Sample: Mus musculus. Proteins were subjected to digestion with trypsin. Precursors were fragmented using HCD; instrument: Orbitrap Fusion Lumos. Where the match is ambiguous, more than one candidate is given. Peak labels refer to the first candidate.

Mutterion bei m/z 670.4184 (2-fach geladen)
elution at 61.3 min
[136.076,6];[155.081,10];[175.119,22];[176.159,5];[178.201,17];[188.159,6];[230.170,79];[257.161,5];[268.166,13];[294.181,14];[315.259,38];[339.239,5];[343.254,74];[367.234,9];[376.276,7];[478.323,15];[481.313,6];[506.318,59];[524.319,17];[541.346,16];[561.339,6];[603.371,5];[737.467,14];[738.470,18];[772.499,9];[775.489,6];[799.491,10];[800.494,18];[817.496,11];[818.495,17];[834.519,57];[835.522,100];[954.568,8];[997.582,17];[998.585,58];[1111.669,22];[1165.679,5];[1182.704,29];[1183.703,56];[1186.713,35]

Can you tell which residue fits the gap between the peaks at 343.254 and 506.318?
That is a gap of 163.064, so it matches tyrosine (Y) (residue mass 163.063).

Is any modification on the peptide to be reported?
Yes. Modification(s): a TMT 6/10/11-plex tag on the N-terminus.

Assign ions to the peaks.
136.076 is immonium Y; 175.119 is y1; 230.170 is whole tag; 257.161 is y2-17; 268.166 is internal PGI; 294.181 is internal PPV; 315.259 is a1; 343.254 is b1; 367.234 is internal VPGI; 478.323 is a2; 506.318 is b2; 524.319 is y5-17; 541.346 is y5; 561.339 is internal PPVPGI; 603.371 is b3; 737.467 is y7; 799.491 is b5; 817.496 is y8-17; 834.519 is y8; 997.582 is y9

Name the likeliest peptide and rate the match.
[TMT6plex]-LYPPVPGIVR
Probability: 0.99